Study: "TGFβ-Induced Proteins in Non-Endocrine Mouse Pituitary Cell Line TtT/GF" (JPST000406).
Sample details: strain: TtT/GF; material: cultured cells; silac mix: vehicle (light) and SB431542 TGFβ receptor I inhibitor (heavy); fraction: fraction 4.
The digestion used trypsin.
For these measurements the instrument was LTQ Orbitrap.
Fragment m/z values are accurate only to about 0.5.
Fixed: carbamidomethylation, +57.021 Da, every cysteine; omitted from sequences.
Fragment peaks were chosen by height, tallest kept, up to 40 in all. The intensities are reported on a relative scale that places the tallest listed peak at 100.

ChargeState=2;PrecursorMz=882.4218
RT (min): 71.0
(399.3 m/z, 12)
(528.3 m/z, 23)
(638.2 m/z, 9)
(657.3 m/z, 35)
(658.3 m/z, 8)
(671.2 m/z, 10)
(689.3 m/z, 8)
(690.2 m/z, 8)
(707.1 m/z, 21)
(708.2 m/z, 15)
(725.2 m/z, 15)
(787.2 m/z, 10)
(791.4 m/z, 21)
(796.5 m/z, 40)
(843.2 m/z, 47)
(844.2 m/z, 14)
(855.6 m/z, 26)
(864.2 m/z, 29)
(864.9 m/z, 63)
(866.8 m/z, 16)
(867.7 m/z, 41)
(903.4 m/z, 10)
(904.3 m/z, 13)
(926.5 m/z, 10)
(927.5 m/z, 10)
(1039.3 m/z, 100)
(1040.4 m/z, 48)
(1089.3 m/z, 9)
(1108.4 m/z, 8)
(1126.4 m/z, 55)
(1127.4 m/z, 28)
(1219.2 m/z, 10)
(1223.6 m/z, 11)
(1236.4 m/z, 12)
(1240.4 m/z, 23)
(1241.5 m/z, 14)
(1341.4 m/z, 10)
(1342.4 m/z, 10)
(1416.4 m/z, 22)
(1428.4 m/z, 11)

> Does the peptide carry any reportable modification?
The answer is yes: a heavy SILAC label on R15.

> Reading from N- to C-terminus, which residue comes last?
R = arginine.

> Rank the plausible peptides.
ATYSTNSPVWEEAFR[+6.0201], very strong

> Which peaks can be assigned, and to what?
y3 399.3, y4 528.3, y5 657.3, y6 843.2, y8 1039.3, y9 1126.4, y10 1240.4, y11 1341.4, y11++ 671.2, y12 1428.4, y13++ 796.5, b6 638.2, b7 725.2, b11 1236.4, y9-H2O 1108.4, b7-H2O 707.1, b9-H2O 903.4, b9-NH3 904.3, b10-H2O 1089.3, b11-NH3 1219.2, y5 isotope 658.3, y6 isotope 844.2, y8 isotope 1040.4, y9 isotope 1127.4, y10 isotope 1241.5, y11 isotope 1342.4

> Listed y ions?
y3, y4, y5, y6, y8, y9, y10, y11, y12 and y13.

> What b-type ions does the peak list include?
b6, b7 and b11.

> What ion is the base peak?
The m/z 1039.3 peak is y8, meaning the last 8 residues (PVWEEAFR), charge 1+.

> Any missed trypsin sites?
There are none.